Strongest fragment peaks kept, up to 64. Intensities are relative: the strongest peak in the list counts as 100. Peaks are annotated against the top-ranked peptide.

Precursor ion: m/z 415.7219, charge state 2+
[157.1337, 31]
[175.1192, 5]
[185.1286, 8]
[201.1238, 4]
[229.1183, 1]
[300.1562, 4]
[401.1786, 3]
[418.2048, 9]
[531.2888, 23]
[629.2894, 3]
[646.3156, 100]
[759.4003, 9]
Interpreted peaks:
  157.1337 a2
  175.1192 y1
  185.1286 b2
  201.1238 int LD-CO
  229.1183 int LD
  300.1562 b3
  401.1786 y3-NH3
  418.2048 y3
  531.2888 y4
  629.2894 y5-NH3
  646.3156 y5
  759.4003 y6
Proposed peptides:
1. ALDINER (prob. 99%)
Modified residues: none
Molecular formula: C34H59N11O13
Cleavages seen: 5 of 6
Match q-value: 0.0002
Measured neutral mass: 829.429 Da
Residues whose order the peaks leave open: N5-E6

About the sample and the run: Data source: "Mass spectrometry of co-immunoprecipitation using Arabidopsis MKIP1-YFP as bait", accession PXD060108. In terms of species, the sample is from Arabidopsis thaliana. Sample details: strain: Col-0; extract: anti-YFP co-immunoprecipitate. Cleaved with trypsin. Data acquired on Q Exactive. Note that fragments of known charge are reported as if singly charged.